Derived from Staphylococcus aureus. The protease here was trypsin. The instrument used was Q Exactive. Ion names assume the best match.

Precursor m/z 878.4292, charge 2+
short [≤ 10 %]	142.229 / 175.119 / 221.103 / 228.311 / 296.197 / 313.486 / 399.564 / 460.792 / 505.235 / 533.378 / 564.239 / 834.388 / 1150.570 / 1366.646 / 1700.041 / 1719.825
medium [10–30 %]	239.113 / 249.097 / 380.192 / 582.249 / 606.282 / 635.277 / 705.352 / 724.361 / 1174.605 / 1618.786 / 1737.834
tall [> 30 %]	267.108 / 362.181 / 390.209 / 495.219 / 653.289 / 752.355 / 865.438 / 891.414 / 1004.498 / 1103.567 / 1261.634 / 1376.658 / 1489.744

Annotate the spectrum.
y1 +R = 175.119, y3 +TN = 390.209, y4 +D = 505.235, y5 +T = 606.282, y6 +V = 705.352, y7 +E = 834.388, y8 +G = 891.414, y9 +I = 1004.498, y10 +V = 1103.567, y11 +A = 1174.605, y12 +S = 1261.634, y13 +D = 1376.658, y14 +L = 1489.744, y15 +E = 1618.786, b2 +HE = 267.108, b3 +L = 380.192, b4 +D = 495.219, b5 +S = 582.249, b6 +A = 653.289, b7 +V = 752.355, b8 +I = 865.438, b11 +GEV = 1150.570, b13 +TD = 1366.646, b2-H2O = 249.097, b3-H2O = 362.181, b5-H2O = 564.239, b6-H2O = 635.277, a2 = 239.113, a7 = 724.361

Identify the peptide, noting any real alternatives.
HELDSAVIGEVTDTNR
Probability: 99%